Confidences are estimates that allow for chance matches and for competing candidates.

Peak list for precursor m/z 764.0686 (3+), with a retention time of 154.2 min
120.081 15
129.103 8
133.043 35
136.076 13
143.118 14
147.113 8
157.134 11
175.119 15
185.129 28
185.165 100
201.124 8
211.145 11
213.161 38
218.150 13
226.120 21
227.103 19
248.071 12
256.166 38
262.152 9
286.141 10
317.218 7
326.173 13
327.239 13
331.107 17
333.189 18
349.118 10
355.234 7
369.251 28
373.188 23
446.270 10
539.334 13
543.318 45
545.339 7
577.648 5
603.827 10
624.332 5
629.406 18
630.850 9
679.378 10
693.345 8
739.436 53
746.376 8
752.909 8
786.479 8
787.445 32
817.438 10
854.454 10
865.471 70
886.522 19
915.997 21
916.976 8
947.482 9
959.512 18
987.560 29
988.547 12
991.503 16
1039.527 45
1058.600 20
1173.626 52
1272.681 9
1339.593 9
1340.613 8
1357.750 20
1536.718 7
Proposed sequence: LVC[Carbamidomethyl]STPQFPHGVIDPVPEVAK
Estimated confidence: 0.99
Formula: C104H164N26O30S
Precursor mass error: +0.5 ppm
Matched intensity: 56%
Backbone bonds with an ion: 13 of 20
Protein's organism: Homo sapiens
Residues whose order the peaks leave open: L1-V2, P6-Q7, H10-I13, P15-V16, P17-E18
Peak identities:
120.081 15 imm F
129.103 8 y1-H2O
133.043 35 imm C(cam)
136.076 13 unknown
143.118 14 unknown
147.113 8 y1
157.134 11 unknown
175.119 15 unknown
185.129 28 unknown
185.165 100 a2
201.124 8 y2-NH3
211.145 11 unknown
213.161 38 b2
218.150 13 y2
226.120 21 int(PQ)
227.103 19 int(PE)
248.071 12 int(C[Carbamidomethyl]S)
256.166 38 unknown
262.152 9 unknown
286.141 10 int(STP)
317.218 7 y3
326.173 13 int(IDP)
327.239 13 unknown
331.107 17 int(C[Carbamidomethyl]ST-H2O)
333.189 18 unknown
349.118 10 int(C[Carbamidomethyl]ST)
355.234 7 unknown
369.251 28 unknown
373.188 23 b3
446.270 10 unknown
539.334 13 unknown
543.318 45 y5
545.339 7 unknown
577.648 5 unknown
603.827 10 unknown
624.332 5 unknown
629.406 18 unknown
630.850 9 y12²⁺
679.378 10 y13²⁺
693.345 8 unknown
739.436 53 y7
746.376 8 unknown
752.909 8 y14²⁺
786.479 8 unknown
787.445 32 unknown
817.438 10 unknown
854.454 10 y8
865.471 70 y16²⁺
886.522 19 unknown
915.997 21 y17²⁺
916.976 8 unknown
947.482 9 unknown
959.512 18 y18²⁺
987.560 29 unknown
988.547 12 unknown
991.503 16 unknown
1039.527 45 y19²⁺
1058.600 20 unknown
1173.626 52 unknown
1272.681 9 unknown
1339.593 9 unknown
1340.613 8 unknown
1357.750 20 y13
1536.718 7 unknown

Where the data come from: The specimen is from Homo sapiens. Sample conditions: material: colorectal tissue, microdissected cells (FFPE); clinical group: adenoma. The technique used to fragment the peptides was HCD.